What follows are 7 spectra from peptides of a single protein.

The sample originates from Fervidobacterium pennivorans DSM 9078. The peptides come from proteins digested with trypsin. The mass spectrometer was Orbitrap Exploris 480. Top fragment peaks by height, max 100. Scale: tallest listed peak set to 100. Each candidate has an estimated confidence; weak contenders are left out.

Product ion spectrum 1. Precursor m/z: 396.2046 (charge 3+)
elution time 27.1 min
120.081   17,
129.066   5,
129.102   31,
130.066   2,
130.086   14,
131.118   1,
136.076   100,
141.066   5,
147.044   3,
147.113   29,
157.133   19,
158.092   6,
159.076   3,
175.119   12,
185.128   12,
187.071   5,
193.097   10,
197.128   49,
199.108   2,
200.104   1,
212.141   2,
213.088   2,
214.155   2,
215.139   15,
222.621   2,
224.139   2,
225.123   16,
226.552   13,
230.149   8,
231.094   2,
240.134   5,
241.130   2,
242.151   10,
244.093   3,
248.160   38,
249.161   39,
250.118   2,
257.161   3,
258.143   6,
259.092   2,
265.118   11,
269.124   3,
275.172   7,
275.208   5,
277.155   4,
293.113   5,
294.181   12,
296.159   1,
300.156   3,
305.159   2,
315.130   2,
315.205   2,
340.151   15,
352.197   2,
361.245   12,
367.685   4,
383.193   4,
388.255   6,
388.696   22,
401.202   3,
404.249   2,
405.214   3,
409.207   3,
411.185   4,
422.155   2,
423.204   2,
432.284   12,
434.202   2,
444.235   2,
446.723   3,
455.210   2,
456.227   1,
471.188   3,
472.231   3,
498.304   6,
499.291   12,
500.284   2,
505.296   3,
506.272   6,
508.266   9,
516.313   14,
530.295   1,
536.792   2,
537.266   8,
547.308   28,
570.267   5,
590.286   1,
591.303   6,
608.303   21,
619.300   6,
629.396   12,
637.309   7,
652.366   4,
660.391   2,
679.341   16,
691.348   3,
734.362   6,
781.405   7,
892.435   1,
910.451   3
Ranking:
* IYEEFTEKK, probability 0.99
Assigned peaks: y1 at 147.113, y2 at 275.208, y3 at 404.249, y4 at 505.296, y5 at 652.366, y6 at 781.405, y7 at 910.451, y8^2 at 537.266, b2 at 277.155, y1-H2O at 129.102, y1-NH3 at 130.086, y7-H2O at 892.435, y7-H2O^2 at 446.723, a2 at 249.161, int YEE at 422.155, imm. F at 120.081, imm. Y at 136.076
Looks chimeric with: ELDAITK [z=2] - y2 at 248.160, y3 at 361.245, y4 at 432.284, y5 at 547.308, y6 at 660.391

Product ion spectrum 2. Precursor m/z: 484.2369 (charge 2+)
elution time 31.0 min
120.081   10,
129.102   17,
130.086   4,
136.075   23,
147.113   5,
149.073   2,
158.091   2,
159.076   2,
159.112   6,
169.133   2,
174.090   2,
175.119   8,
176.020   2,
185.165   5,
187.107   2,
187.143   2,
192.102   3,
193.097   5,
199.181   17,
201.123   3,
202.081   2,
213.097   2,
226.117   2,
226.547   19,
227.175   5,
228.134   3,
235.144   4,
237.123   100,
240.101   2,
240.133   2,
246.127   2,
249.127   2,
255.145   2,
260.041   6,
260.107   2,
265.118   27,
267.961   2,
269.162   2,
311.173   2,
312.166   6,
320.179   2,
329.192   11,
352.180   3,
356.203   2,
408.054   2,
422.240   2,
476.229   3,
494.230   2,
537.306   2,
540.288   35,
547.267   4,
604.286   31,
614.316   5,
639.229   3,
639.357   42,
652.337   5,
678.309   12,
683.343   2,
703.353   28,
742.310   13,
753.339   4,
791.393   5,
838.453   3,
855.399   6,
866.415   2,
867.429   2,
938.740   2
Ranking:
* TYVGAM[+15.9949]PGR, probability 0.99
Assigned peaks: y1 at 175.119, y3 at 329.192, y4 at 476.229, y5 at 547.267, y6 at 604.286, y7 at 703.353, y7^2 at 352.180, y8 at 866.415, b2 at 265.118, y1-NH3 at 158.091, y3-NH3 at 312.166, y6-CH4SO at 540.288, y7-CH4SO at 639.357, a2 at 237.123, int VGA at 228.134, imm. Y at 136.075

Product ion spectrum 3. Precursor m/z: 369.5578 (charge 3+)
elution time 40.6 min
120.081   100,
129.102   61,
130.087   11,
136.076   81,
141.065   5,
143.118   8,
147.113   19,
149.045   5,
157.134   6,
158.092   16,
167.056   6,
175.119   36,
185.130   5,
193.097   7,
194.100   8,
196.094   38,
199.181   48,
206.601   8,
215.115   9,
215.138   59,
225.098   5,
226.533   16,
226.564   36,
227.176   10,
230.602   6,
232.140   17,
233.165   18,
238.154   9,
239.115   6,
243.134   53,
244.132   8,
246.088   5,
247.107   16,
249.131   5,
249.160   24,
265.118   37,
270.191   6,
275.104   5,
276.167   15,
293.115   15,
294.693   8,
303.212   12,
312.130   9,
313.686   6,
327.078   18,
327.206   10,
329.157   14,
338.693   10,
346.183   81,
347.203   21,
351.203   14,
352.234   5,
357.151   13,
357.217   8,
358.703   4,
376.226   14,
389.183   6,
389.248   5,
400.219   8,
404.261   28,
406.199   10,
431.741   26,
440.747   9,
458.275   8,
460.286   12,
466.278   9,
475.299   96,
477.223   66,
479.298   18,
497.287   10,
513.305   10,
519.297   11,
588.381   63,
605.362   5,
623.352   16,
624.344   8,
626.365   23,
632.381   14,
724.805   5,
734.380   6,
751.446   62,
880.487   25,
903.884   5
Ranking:
* ILEYLATRK, probability 0.99
Assigned peaks: y1 at 147.113, y2 at 303.212, y3 at 404.261, y4 at 475.299, y4^2 at 238.154, y5 at 588.381, y5^2 at 294.693, y6 at 751.446, y6^2 at 376.226, y7 at 880.487, y7^2 at 440.747, y8^2 at 497.287, b2 at 227.176, y1-H2O at 129.102, y1-NH3 at 130.087, y4-NH3 at 458.275, y7-H2O^2 at 431.741, a2 at 199.181, int LEY at 406.199, imm. Y at 136.076

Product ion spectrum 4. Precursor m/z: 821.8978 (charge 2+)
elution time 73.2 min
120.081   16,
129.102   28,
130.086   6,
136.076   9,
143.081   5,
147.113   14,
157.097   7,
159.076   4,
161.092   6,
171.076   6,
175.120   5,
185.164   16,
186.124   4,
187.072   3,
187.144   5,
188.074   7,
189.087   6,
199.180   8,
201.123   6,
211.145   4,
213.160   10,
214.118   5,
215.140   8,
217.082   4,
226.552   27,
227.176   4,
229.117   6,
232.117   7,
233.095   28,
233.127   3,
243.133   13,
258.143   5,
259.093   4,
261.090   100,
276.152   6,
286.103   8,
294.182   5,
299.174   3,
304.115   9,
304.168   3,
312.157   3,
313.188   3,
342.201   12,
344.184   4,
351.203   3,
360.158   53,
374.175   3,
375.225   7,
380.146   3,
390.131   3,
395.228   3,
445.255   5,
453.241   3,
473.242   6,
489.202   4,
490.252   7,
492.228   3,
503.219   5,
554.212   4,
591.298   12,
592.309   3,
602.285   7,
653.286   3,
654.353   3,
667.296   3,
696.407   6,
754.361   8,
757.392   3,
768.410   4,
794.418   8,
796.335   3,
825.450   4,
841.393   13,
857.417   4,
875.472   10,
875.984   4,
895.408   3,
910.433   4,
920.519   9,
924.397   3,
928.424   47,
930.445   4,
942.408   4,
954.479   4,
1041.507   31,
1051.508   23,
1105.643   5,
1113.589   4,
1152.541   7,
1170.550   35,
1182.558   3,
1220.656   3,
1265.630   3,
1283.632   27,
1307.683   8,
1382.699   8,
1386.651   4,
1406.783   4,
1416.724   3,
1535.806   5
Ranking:
* MEVIEISSYTDVEK, probability 0.99
Assigned peaks: y1 at 147.113, y2 at 276.152, y3 at 375.225, y4 at 490.252, y5 at 591.298, y6 at 754.361, y7 at 841.393, y8 at 928.424, y9 at 1041.507, y10 at 1170.550, y11 at 1283.632, y12 at 1382.699, b2 at 261.090, b3 at 360.158, b4 at 473.242, b5 at 602.285, y1-H2O at 129.102, y1-NH3 at 130.086, y2-H2O at 258.143, y10-H2O at 1152.541, y11-H2O at 1265.630, a2 at 233.095, int VI-CO at 185.164, int IS at 201.123, int VI at 213.160, int IE-CO at 215.140, int TD at 217.082, int EV at 229.117, int IE at 243.133, int EVI at 342.201, int YTD at 380.146, imm. Y at 136.076
Looks chimeric with: STDAQNVTIEVSDGKGGIANLTFK [z=3] - b2 at 189.087, y2 at 294.182, b3 at 304.115, y3 at 395.228, y9 at 920.519, y12 at 1220.656, y15 at 1535.806

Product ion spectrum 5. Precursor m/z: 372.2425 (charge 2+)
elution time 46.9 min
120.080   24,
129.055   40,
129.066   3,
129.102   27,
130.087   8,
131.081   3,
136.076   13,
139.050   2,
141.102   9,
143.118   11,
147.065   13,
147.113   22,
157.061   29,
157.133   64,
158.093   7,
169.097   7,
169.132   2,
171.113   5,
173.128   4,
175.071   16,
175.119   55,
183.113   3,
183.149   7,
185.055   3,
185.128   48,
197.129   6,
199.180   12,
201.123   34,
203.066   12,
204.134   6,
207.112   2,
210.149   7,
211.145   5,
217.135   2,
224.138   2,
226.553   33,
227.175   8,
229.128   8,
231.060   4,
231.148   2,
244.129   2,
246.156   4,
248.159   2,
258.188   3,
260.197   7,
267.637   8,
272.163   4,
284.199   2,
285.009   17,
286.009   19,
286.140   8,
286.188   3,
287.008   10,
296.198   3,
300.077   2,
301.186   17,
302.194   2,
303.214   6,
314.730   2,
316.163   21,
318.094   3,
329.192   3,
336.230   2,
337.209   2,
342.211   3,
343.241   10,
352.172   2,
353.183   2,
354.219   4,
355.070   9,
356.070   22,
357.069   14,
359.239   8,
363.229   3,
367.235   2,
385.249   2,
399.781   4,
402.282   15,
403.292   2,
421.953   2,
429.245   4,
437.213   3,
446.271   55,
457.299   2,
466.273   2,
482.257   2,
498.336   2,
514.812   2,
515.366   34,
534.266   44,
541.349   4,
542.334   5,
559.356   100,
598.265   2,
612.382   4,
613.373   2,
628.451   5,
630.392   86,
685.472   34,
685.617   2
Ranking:
* IALSLAR, probability 0.99
Assigned peaks: y1 at 175.119, y2 at 246.156, y3 at 359.239, y4 at 446.271, y5 at 559.356, y6 at 630.392, b2 at 185.128, y1-NH3 at 158.093, y2-NH3 at 229.128, y3-NH3 at 342.211, y4-NH3 at 429.245, y5-H2O at 541.349, y5-NH3 at 542.334, y6-H2O at 612.382, b4-H2O at 367.235, a2 at 157.133, int ALS at 272.163
Looks chimeric with: SDDLGILVKR [z=3] - b2 at 203.066, y2 at 303.214, b3 at 318.094, y3 at 402.282, y4 at 515.366, y5 at 628.451, y6 at 685.472

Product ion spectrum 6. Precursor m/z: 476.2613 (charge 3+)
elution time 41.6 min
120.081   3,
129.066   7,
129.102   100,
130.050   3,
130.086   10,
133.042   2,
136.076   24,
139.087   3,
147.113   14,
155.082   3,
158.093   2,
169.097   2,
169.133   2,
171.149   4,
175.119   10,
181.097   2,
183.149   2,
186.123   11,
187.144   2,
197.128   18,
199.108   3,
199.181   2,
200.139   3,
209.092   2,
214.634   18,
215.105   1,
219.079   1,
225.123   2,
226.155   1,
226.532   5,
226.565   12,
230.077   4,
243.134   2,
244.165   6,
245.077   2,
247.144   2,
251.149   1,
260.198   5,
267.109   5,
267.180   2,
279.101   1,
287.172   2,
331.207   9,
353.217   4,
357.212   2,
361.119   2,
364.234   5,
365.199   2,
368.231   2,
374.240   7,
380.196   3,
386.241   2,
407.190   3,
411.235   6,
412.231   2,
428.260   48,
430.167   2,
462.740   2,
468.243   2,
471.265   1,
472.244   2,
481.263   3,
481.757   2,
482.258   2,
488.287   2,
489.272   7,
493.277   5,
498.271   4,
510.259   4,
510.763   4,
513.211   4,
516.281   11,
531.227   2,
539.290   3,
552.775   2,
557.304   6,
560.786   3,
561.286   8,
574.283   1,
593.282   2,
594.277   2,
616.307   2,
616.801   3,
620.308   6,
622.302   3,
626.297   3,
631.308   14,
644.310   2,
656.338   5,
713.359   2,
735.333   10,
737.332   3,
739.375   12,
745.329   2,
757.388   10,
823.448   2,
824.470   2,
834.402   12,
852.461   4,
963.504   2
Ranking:
* IIHEYTLEPGVR, probability 0.99
Assigned peaks: y1 at 175.119, y3 at 331.207, y4 at 428.260, y4^2 at 214.634, y5 at 557.304, b3 at 364.234, b4 at 493.277, b4^2 at 247.144, b5 at 656.338, b6 at 757.388, y1-NH3 at 158.093, y4-NH3 at 411.235, y5-H2O at 539.290, b6-H2O at 739.375, b7-H2O at 852.461, a2 at 199.181, imm. Y at 136.076

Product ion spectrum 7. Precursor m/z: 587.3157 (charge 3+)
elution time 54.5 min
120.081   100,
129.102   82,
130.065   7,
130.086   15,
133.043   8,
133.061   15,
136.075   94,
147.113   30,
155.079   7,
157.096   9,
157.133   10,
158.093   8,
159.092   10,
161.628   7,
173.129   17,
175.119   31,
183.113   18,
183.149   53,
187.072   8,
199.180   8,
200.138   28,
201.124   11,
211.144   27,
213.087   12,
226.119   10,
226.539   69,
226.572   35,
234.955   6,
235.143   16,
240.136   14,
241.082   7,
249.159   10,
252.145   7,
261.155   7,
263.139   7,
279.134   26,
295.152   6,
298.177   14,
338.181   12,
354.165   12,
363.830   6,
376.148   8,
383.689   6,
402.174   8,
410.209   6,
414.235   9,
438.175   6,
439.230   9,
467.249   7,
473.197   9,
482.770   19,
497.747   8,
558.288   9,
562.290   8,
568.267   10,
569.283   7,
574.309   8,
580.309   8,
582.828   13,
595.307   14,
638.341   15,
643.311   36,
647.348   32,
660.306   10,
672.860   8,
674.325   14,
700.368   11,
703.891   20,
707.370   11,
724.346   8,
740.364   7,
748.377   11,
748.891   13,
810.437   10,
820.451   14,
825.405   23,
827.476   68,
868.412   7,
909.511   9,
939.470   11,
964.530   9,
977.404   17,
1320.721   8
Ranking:
* [-17.0265]-QELLETVHPANRLEK, probability 0.99
Assigned peaks: y1 at 147.113, y7 at 827.476, y7^2 at 414.235, y8 at 964.530, y8^2 at 482.770, y10^2 at 582.828, y11^2 at 647.348, y12^2 at 703.891, b2 at 241.082, b3 at 354.165, b4 at 467.249, y1-H2O at 129.102, y1-NH3 at 130.086, y10-NH3^2 at 574.309, y11-H2O^2 at 638.341, a2 at 213.087, int TVH at 338.181

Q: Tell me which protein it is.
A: Lon protease (lon, H9UA14).

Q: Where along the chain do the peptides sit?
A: QELLETVHPANRLEK (208-222), ILEYLATRK (359-367), TYVGAMPGR (422-430), MEVIEISSYTDVEK (511-524), IYEEFTEKK (536-544), IIHEYTLEPGVR (558-569), IALSLAR (665-671).

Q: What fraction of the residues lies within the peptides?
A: 9% of the sequence (75 out of 822 residues).